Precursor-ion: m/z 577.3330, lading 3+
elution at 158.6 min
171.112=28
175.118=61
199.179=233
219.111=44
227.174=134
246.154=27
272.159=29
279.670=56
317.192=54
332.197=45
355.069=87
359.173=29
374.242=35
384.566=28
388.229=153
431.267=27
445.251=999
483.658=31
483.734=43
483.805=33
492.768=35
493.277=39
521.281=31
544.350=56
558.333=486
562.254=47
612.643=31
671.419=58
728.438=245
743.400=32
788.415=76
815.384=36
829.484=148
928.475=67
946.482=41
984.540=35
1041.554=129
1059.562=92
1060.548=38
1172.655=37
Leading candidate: ILFAVDELTGLIGAAAR [99%]
PTMs: none; Precursor mass error: -0.1 ppm; Bonds covered: 13 of 16; Protein's organism: Enterocloster hominis; Observed mass: 1728.977 Da; Residues whose order the peaks leave open: A4-V5, D6-E7
What each peak is: int AV (171.112), y1 (175.118), a2 (199.179), int FA (219.111), b2 (227.174), y2 (246.154), int LTG (272.159), y6++ (279.670), y3 (317.192), int LFA (332.197), b3 (374.242), y4 (388.229), int LFAV (431.267), y5 (445.251), b5 (544.350), y6 (558.333), y7 (671.419), y8 (728.438), y15-H2O++ (743.400), b7 (788.415), y9 (829.484), b9-H2O (984.540), b10-H2O (1041.554), b10 (1059.562), b11 (1172.655)

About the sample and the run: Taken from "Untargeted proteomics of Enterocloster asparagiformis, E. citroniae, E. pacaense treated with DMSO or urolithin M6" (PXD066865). Sample conditions: material: cell lysate; treatment: vehicle (DMSO); time: 4 h. The protease here was trypsin. The instrument used was Orbitrap Fusion.